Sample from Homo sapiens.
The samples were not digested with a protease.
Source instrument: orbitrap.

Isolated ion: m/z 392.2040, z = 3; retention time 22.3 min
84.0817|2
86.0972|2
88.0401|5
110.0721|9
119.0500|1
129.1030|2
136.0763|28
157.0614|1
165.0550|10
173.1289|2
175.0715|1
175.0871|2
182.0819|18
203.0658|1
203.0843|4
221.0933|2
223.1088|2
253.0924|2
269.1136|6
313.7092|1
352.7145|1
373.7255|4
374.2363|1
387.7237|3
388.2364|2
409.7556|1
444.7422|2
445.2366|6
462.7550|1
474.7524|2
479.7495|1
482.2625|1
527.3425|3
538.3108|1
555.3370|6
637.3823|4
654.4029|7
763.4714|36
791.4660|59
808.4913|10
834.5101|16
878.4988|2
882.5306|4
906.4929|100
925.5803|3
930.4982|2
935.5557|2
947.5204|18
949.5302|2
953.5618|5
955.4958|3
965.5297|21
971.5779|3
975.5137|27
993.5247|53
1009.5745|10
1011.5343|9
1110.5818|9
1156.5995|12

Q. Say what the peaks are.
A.
ion	m/z
y1 +Y	182.08
y2 +S	269.11
b4	555.34
b5 +V	654.40
b6 +H	791.47
b7 +D	906.49
b8 +S	993.52
b4-NH3	538.31
b5-NH3	637.38
b6-NH3(2+)	387.72
b7-H2O(2+)	444.74
b7-NH3(2+)	445.24
b8-H2O	975.51
a4	527.34
a6	763.47
a7	878.50
a8	965.53
DS-CO internal	175.07
DS internal	203.07
HD internal	253.09
imm. L/I	86.10
imm. D	88.04
imm. H	110.07
imm. Y	136.08

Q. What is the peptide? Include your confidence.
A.
#1 RLREVHDSY	99%

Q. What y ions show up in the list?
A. y1 and y2.

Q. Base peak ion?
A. For m/z 906.4929, the assignment is b7: the first 7 residues (RLREVHD), charge 1+.

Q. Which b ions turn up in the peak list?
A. b4, b5, b6, b7 and b8.

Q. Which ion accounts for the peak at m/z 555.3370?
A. The peak at m/z 555.3370 belongs to b4, i.e. the first 4 residues (RLRE), charge 1+.